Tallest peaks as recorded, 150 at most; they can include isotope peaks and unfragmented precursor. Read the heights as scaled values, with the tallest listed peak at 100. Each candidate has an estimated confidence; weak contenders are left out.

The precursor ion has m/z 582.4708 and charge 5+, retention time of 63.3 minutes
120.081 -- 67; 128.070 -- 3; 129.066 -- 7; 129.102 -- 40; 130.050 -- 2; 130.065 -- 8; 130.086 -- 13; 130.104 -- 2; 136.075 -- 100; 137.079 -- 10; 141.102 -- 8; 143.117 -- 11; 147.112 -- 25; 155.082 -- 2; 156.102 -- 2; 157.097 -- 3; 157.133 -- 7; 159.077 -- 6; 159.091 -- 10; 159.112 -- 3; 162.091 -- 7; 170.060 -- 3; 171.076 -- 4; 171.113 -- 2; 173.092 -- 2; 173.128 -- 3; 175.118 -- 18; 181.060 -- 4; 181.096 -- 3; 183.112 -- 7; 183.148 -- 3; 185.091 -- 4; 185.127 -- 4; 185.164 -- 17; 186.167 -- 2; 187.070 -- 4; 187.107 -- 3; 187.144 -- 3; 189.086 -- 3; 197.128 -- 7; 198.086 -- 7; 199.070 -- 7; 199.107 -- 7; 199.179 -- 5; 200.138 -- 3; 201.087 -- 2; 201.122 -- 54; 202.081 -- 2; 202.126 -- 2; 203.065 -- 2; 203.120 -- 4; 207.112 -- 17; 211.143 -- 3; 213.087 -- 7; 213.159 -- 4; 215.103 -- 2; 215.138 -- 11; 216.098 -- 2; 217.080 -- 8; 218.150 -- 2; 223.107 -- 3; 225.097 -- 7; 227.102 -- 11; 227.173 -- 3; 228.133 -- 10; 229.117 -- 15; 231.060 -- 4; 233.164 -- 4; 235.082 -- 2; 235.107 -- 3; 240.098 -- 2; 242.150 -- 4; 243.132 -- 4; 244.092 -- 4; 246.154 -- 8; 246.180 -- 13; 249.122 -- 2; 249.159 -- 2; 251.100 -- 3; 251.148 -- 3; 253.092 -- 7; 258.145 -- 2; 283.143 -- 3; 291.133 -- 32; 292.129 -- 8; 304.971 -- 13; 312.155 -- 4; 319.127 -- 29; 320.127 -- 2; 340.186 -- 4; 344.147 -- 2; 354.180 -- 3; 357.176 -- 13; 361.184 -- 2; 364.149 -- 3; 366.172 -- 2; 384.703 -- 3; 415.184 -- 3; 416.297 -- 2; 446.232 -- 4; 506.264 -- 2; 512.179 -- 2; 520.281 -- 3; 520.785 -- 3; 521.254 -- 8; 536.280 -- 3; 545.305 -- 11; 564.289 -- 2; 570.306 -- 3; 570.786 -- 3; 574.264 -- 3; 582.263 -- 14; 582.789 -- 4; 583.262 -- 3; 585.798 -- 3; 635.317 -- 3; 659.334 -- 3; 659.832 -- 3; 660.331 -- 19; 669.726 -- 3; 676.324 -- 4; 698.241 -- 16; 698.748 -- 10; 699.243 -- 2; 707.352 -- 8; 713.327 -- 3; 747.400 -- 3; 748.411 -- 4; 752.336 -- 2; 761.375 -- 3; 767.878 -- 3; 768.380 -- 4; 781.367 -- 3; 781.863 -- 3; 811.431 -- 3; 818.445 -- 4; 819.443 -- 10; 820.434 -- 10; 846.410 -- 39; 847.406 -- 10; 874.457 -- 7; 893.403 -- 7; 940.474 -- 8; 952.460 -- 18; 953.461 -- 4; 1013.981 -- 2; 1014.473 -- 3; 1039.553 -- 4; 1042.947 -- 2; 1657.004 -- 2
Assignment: DLQSFYQLQSHYEEEHLEDRDVK (90%)
PTMs: none | Formula: C127H186N34O45 | Calculated monoisotopic mass: 2907.3311 Da | Matched intensity: 34% | Protein: Rabenosyn-5 (Rbsn, Q80Y56) | Taxon: Mus musculus | Measured neutral mass: 2907.318 Da | Stretches of unproven order: D1-L2, S4-Q7, L8-Q9, S10-H11, Y12-E14, E18-D21
Explained peaks: 120.081 imm(F), 129.102 y1-H2O, 130.086 y1-NH3, 136.075 imm(Y), 137.079 imm(Y) 13C, 147.112 y1, 201.122 a2, 202.126 a2 13C, 229.117 b2, 246.180 y2, 357.176 b3, 506.264 y8^2+, 570.786 y9^2+, 676.324 y16^3+, 761.375 y6, 781.367 y12^2+, 781.863 y12^2+ 13C, 874.457 y7, 893.403 y14^2+, 1013.981 y16^2+

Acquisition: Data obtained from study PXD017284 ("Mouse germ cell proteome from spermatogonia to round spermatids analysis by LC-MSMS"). The material is from Mus musculus. Experimental condition: material: male germ cells; fraction: fraction 1. The digesting enzyme was trypsin. Tandem mass spectra were obtained on Q Exactive HF by means of HCD fragmentation.